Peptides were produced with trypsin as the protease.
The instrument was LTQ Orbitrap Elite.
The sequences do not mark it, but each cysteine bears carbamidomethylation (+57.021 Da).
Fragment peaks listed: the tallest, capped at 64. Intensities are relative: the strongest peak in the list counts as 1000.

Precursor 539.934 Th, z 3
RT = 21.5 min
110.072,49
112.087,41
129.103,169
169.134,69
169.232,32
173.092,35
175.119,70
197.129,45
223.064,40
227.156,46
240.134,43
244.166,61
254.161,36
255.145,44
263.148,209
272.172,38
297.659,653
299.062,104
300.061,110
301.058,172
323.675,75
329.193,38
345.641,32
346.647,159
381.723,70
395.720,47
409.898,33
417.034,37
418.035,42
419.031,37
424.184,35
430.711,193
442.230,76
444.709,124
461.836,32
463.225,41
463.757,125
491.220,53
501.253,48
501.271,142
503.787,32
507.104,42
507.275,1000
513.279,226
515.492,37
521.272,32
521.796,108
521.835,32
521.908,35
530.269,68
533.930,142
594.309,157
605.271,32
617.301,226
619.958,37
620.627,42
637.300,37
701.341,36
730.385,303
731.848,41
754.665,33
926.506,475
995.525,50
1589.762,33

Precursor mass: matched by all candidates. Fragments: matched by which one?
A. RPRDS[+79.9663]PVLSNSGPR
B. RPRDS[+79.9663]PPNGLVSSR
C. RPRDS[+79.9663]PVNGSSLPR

Candidate A: RPRDS[+79.9663]PVLSNSGPR. For the b and y ions, the match counts are 13 for A, 6 for B and 9 for C.

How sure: firm, 99%
Peak annotations:
mz,ion
507.275,precursor-98(3+)
297.659,b5-98(2+)
926.506,y9
730.385,y7
617.301,y6
263.148,b4(2+)
346.647,b5(2+)
594.309,b5-98
533.930,precursor-18(3+)
463.757,y9(2+)
444.709,b7(2+)
175.119,y1
169.134,internal PV-28
530.269,y5
995.525,y10-98
501.253,b8(2+)
395.720,b7-98(2+)
197.129,internal PV
255.145,y2-17
112.087,immonium R-17
272.172,y2
329.193,y3
254.161,b2